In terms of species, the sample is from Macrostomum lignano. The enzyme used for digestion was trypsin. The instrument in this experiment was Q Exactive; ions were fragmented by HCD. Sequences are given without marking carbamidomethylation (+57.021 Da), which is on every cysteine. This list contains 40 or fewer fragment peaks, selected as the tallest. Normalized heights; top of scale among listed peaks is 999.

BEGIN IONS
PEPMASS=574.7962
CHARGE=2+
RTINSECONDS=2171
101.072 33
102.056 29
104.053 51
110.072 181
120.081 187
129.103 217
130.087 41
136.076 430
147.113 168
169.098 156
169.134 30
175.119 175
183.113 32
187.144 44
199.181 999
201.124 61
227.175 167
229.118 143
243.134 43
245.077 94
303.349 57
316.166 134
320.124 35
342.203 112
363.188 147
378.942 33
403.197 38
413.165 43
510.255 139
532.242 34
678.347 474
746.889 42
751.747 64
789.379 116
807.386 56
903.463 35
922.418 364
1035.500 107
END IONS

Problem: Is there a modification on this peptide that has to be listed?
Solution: No.

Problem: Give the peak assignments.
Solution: 147.113 is y1 | 363.188 is y3 | 510.255 is y4 | 678.347 is y6 | 807.386 is y7 | 922.418 is y8 | 1035.500 is y9 | 227.175 is b2 | 342.203 is b3 | 129.103 is y1-18 | 130.087 is y1-17 | 789.379 is y7-18 | 199.181 is a2 | 169.098 is internal-PA | 201.124 is internal-LD-28 | 229.118 is internal-LD | 245.077 is internal-DE | 316.166 is internal-PAF | 403.197 is internal-PAFS | 413.165 is internal-DEPA | 532.242 is internal-PAFSE | 102.056 is immonium E | 120.081 is immonium F

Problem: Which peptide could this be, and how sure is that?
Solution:
- LLDEPAFSEK | 99%

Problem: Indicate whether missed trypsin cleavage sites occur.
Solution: No missed sites.

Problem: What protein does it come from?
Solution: Proteasome subunit alpha type (BOX15_Mlig000340g1, A0A267FAD8), residues 55 to 64.

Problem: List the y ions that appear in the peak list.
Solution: y1, y3, y4, y6, y7, y8 and y9.

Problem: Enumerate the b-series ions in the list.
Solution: b2 and b3.